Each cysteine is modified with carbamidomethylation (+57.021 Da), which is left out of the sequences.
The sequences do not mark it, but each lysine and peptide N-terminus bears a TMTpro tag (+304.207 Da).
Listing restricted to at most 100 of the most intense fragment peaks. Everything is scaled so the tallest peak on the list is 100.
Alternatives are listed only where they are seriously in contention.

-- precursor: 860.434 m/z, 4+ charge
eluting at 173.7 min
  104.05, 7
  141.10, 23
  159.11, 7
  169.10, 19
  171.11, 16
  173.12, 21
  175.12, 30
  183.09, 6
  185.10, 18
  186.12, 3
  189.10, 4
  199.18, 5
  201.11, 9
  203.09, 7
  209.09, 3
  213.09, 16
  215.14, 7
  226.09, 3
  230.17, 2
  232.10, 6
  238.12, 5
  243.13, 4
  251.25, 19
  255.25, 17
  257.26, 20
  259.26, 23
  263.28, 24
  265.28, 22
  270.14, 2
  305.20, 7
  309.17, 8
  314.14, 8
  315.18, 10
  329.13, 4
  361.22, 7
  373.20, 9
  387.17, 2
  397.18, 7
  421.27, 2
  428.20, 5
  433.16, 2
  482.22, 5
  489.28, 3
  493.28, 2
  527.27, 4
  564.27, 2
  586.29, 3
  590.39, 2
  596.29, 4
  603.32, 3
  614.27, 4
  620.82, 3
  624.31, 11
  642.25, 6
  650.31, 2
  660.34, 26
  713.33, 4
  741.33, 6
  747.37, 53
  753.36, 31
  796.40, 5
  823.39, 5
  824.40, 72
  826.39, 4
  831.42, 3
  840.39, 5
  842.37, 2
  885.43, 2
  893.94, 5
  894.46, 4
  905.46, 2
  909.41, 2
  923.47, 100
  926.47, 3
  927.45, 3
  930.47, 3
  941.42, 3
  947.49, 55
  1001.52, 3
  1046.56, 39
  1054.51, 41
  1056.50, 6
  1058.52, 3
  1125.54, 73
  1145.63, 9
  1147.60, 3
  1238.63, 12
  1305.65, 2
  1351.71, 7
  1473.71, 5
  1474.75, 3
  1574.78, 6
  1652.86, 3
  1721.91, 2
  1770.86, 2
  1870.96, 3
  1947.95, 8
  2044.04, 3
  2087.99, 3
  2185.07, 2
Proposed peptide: MGMEAVMALLEATPDTPACVVSLSGNQSVR - almost certain
Modified residues: only the fixed ones
Chemical formula: C138[13C]7H245N37[15N]2O48S4
Theoretical neutral mass: 3437.6988 Da
Share of listed intensity explained: 57%
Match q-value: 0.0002
Observed mass: 3437.707 Da
Order not shown by the fragments: M1-G2, E11-T13, P14-D15, T16-A18, S22-L23, S28-R30
Fragment matches:
361.22: y3
489.28: y4
603.32: y5
660.34: y6
747.37: y7
947.49: y9
1046.56: y10
1145.63: y11
1305.65: y12
1574.78: y15
893.94: y17^2
2087.99: y20
1473.71: y28^2
493.28: b2
624.31: b3
753.36: b4
824.40: b5
923.47: b6
1054.51: b7
1125.54: b8
1238.63: b9
1351.71: b10
1652.86: b13
586.29: y5-NH3
930.47: y9-NH3
885.43: y17-NH3^2
905.46: b6-H2O
1947.95: b16-H2O
796.40: a5
314.14: internal-TPD
329.13: internal-PAC
428.20: internal-PACV
482.22: internal-PDTPA
527.27: internal-PACVV
642.25: internal-PDTPAC
104.05: immonium M

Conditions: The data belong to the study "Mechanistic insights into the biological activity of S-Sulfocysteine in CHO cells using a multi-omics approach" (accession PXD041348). Organism(s): Cricetulus griseus. Recorded for this sample: run type: fraction series; strain: CHO-K1 GS; material: cells; extract: tryptic peptides, high pH reversed-phase fraction; fraction: fraction 4. Proteins were digested with trypsin. Instrument: timsTOF Pro.